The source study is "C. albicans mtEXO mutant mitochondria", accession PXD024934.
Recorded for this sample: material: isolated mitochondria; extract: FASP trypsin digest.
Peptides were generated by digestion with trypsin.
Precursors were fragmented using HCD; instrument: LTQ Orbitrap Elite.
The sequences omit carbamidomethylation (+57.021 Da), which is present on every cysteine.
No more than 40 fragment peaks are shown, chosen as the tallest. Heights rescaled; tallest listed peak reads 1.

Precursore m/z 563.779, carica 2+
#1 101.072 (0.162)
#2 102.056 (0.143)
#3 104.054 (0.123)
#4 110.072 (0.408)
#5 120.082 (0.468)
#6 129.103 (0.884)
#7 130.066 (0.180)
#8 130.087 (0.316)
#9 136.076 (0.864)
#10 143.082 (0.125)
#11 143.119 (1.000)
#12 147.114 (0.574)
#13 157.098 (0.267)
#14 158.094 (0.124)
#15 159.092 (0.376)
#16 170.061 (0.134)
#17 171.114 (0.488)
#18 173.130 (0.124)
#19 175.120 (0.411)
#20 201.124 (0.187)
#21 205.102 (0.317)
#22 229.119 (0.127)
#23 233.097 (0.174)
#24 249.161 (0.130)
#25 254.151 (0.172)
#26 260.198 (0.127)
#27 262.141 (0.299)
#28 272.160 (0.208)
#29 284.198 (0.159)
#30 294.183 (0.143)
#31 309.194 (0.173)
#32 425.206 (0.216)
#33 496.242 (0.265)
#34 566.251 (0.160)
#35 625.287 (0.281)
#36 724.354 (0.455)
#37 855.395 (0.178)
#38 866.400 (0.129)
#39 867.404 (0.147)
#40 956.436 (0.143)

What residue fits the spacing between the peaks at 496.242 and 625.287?
The spacing comes out at 129.045. That corresponds to glutamate (E), residue mass 129.043.

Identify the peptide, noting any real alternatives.
GLTMVEAYDK
Confidence: 0.99

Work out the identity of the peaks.
143.119 a2 | 129.103 y1-H2O | 136.076 imm. Y | 147.114 y1 | 171.114 b2 | 724.354 y6 | 205.102 int. TM-CO | 130.087 y1-NH3 | 262.141 y2 | 625.287 y5 | 496.242 y4 | 425.206 y3 | 272.160 b3 | 201.124 int. VE-CO | 855.395 y7 | 233.097 int. TM | 254.151 b3-H2O | 956.436 y8 | 102.056 imm. E | 229.119 int. VE | 104.054 imm. M

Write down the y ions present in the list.
y1, y2, y3, y4, y5, y6, y7 and y8.